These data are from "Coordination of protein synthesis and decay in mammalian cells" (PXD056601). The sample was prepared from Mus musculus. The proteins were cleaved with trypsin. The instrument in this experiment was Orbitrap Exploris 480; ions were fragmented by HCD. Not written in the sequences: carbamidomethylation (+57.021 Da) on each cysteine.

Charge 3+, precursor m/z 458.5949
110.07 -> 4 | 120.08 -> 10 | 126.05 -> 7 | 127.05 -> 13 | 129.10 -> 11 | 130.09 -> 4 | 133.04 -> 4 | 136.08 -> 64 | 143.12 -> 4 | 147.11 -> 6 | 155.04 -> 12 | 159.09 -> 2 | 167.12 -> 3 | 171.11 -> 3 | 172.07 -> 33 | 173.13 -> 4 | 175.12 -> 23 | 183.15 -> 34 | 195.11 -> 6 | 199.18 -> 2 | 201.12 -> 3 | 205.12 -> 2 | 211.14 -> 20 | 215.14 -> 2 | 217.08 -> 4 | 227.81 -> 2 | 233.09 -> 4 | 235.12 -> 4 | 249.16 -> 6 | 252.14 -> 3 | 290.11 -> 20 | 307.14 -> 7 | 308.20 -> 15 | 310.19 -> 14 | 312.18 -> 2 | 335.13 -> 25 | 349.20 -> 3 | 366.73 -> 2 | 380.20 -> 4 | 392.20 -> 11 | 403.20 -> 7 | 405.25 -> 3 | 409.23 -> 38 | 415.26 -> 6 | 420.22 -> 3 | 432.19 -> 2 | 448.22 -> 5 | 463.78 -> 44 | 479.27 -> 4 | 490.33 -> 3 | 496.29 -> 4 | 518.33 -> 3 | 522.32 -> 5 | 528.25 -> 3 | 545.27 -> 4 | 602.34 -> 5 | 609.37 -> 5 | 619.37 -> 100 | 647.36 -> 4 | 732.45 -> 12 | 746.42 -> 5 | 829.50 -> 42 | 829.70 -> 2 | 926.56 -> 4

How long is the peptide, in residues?
12 residues long.

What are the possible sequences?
{"GNYLPPLPLPHR": "confident"}

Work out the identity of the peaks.
175.12: y1 +R | 312.18: y2 +H | 409.23: y3 +P | 205.12: y3++ | 522.32: y4 +L | 619.37: y5 +P | 310.19: y5++ | 732.45: y6 +L | 366.73: y6++ | 829.50: y7 +P | 415.26: y7++ | 926.56: y8 +P | 463.78: y8++ | 172.07: b2 +GN | 335.13: b3 +Y | 448.22: b4 +L | 545.27: b5 +P | 392.20: y3-NH3 | 602.34: y5-NH3 | 155.04: b2-NH3 | 307.14: a3 | 420.22: a4 | 167.12: internal PP-CO | 183.15: internal LP-CO | 195.11: internal PP | 211.14: internal LP | 235.12: internal PH | 308.20: internal LPP | 405.25: internal PPLP | 518.33: internal PPLPL | 110.07: imm H | 136.08: imm Y